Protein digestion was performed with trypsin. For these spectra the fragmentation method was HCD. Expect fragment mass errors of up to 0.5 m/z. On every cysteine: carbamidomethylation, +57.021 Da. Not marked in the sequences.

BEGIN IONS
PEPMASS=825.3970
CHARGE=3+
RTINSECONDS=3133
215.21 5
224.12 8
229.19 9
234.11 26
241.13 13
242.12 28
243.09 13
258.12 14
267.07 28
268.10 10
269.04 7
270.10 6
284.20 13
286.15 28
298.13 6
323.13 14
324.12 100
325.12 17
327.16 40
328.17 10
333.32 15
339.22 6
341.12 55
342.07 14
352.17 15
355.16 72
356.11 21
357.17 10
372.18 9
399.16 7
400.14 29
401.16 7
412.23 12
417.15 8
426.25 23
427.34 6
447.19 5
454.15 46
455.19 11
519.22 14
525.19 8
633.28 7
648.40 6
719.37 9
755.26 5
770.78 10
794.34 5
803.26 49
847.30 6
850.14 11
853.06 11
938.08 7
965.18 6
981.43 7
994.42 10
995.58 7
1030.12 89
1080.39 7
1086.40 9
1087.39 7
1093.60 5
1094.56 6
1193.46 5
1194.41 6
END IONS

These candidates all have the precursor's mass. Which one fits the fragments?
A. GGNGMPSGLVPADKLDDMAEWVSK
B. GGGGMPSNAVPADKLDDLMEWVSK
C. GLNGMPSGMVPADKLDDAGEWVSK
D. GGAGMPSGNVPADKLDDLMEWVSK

(A)

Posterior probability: 99%
Marked peaks:
y2	234.11
y3	333.32
y4	519.22
y5	648.40
y6	719.37
y9	1080.39
y10	1193.46
y14(2+)	803.26
b3	229.19
b4	286.15
b5	417.15
b16(2+)	755.26
b5-H2O	399.16
b5-NH3	400.14
b5-NH3 iso1	401.16